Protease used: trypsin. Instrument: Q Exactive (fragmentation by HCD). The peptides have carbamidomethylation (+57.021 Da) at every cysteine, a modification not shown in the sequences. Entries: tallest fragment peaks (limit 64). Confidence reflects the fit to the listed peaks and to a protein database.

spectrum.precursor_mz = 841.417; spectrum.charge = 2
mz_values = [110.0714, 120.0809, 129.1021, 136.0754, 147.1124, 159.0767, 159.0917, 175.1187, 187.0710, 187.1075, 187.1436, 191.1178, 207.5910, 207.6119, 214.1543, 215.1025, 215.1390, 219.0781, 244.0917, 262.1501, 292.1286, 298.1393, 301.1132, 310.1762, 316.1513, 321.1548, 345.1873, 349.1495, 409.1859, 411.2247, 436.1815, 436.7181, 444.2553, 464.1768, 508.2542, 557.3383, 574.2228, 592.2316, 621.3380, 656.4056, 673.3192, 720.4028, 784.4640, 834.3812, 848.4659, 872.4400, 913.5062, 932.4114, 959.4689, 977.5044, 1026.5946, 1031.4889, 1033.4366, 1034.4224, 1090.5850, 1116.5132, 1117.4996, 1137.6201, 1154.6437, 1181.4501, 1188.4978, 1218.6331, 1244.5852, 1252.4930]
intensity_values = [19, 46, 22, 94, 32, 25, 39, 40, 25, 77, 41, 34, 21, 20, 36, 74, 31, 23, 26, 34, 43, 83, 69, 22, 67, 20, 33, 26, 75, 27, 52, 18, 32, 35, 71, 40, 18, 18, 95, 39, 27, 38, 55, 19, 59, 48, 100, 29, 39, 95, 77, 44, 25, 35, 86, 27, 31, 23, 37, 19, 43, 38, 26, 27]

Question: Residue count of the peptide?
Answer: Residue count: 15.

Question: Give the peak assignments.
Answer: y(1) +R at 175.1187 | y(2) +S at 262.1501 | y(3) +M[Oxidation] at 409.1859 | y(4) +V at 508.2542 | y(5) +L at 621.3380 | y(6) +V at 720.4028 | y(7) +Q at 848.4659 | y(8) +E at 977.5044 | y(9) +L at 1090.5850 | y(10) +Q at 1218.6331 | b(2) +DA at 187.0710 | b(3) +G at 244.0917 | b(4) +G at 301.1132 | b(5) +Y at 464.1768 | b(6) +Q at 592.2316 | y(3)-CH4SO at 345.1873 | y(4)-CH4SO at 444.2553 | y(5)-CH4SO at 557.3383 | y(6)-CH4SO at 656.4056 | y(7)-CH4SO at 784.4640 | y(8)-CH4SO at 913.5062 | y(9)-CH4SO at 1026.5946 | y(10)-CH4SO at 1154.6437 | b(6)-H2O at 574.2228 | a(2) at 159.0767 | a(5) at 436.1815 | internal GYQ at 349.1495 | immonium Y at 136.0754

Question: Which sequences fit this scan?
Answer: DAGGYQLEQVLVM[Oxidation]SR
Reliability: 0.99
Lower-ranked matches: -